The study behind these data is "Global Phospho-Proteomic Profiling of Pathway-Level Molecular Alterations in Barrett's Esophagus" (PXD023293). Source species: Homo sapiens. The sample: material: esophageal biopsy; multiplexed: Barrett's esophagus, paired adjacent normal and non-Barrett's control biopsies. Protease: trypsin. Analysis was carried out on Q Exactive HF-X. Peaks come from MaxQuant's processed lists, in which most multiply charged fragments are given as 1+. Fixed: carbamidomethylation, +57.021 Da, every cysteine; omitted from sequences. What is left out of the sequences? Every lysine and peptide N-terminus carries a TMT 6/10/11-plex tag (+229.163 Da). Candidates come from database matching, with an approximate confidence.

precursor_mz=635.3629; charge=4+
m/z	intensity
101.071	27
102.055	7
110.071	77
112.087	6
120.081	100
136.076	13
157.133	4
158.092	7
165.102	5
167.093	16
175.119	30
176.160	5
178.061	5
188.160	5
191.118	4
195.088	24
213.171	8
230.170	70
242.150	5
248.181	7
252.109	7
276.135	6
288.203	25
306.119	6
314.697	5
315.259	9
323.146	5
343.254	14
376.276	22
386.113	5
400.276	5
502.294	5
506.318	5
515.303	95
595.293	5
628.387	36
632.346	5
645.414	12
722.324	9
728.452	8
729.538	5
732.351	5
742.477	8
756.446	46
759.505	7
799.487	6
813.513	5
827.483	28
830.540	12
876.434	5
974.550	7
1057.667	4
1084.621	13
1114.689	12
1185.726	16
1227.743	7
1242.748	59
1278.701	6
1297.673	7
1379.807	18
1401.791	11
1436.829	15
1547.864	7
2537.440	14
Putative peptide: IGDLQAFQGHGAGNLAGLKGR
Probability correct: 99%
Calculated mass: 2537.4232 Da; Precursor mass error: -0.3 ppm; Intensity explained: 77%; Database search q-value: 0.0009; Source protein: Amino acid transporter heavy chain SLC3A2 (SLC3A2, P08195); Precursor neutral mass: 2537.422 Da
Ion assignments: [(175.119, "y(1)"), (759.505, "y(5)"), (830.540, "y(6)"), (1057.667, "y(8)"), (1114.689, "y(9)"), (1185.726, "y(10)"), (1242.748, "y(11)"), (1379.807, "y(12)"), (1436.829, "y(13)"), (343.254, "b(1)"), (400.276, "b(2)"), (515.303, "b(3)"), (628.387, "b(4)"), (756.446, "b(5)"), (827.483, "b(6)"), (974.550, "b(7)"), (158.092, "y(1)-NH3"), (742.477, "y(5)-NH3"), (813.513, "y(6)-NH3"), (1547.864, "y(14)-NH3"), (315.259, "a(1)"), (728.452, "a(5)"), (799.487, "a(6)"), (167.093, "int. GH-CO"), (195.088, "int. GH"), (242.150, "int. LQ"), (252.109, "int. GHG"), (276.135, "int. FQ"), (323.146, "int. QGH"), (101.071, "Imm-Q"), (110.071, "Imm-H"), (112.087, "Imm-R-NH3"), (120.081, "Imm-F"), (230.170, "cleaved tag")]